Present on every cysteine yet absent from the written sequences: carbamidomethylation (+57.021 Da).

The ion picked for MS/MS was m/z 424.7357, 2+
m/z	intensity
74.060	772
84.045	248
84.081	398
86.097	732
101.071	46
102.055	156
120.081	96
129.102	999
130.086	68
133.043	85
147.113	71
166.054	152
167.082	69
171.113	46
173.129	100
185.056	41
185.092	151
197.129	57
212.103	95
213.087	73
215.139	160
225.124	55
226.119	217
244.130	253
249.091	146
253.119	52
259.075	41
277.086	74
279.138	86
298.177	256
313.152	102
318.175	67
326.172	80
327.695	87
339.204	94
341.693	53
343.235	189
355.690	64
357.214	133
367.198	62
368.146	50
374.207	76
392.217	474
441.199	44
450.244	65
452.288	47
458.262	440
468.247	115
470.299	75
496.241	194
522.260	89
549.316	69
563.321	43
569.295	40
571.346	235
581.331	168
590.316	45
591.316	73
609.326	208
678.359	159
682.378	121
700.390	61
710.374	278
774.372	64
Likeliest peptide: KTLN(+0.98)LMQ
Certainty: high
Could also be: none close
Elemental formula: C36H65N9O12S
Monoisotopic mass: 847.4473 Da
Measured neutral mass: 847.457 Da
Residues whose order the peaks leave open: K1-L3, M6-Q7
Assigned peaks: [(74.060, "immonium T"), (86.097, "immonium L/I"), (458.262, "b4"), (84.081, "immonium K-NH3"), (84.045, "immonium Q-NH3"), (571.346, "b5"), (343.235, "b3"), (101.071, "immonium Q")]

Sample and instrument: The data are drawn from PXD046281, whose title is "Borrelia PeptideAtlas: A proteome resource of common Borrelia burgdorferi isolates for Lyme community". The sample derives from Borreliella burgdorferi. Conditions of this sample: run type: fraction series; strain: B31-5A4; extract: total proteome, high pH reversed-phase fractionation; fraction: fraction 12.